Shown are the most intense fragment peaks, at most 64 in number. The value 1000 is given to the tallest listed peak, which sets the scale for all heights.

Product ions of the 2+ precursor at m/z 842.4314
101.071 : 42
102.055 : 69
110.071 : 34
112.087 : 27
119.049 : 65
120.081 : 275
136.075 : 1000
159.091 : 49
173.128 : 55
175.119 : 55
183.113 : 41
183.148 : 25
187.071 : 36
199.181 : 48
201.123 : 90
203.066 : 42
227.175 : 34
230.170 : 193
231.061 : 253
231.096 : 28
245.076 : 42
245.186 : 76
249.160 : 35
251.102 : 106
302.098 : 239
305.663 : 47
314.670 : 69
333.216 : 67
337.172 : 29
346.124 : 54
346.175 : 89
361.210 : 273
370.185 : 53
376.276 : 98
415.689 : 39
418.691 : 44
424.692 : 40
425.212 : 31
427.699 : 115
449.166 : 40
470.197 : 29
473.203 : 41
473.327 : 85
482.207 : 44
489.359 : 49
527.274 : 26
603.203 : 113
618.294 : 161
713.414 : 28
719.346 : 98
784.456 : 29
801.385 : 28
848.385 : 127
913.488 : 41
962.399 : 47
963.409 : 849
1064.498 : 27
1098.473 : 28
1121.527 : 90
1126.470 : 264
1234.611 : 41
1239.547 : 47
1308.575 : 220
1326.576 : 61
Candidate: (tmt)-MPC(cam)TEDYLSLIL (prob. 0.99)
Bond coverage: 9 of 11
Source protein: Albumin (ALB, P02769)
Location: 469-480
Taxon: Bos taurus
Neutral mass: 1682.848 Da
Assigned peaks: 245.186 [y_2]; 361.210 [b_1]; 618.294 [b_3]; 719.346 [b_4]; 848.385 [b_5]; 963.409 [b_6]; 1126.470 [b_7]; 1239.547 [b_8]; 1326.576 [b_9]; 227.175 [y_2-H2O]; 1308.575 [b_9-H2O]; 333.216 [a_1]; 1098.473 [a_7]; 173.128 [internal LS-CO]; 183.113 [internal LS-H2O]; 201.123 [internal LS]; 231.096 [internal TE]; 245.076 [internal ED]; 346.124 [internal TED]; 603.203 [internal PC(cam)TED]; 102.055 [Imm-E]; 136.075 [Imm-Y]; 230.170 [whole tag]

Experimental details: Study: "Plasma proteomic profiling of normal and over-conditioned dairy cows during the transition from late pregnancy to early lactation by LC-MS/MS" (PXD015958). In terms of species, the sample is from Bos taurus. The sample: strain: Holstein; material: blood plasma. The protease used was trypsin. Acquisition instrument: Q Exactive Plus.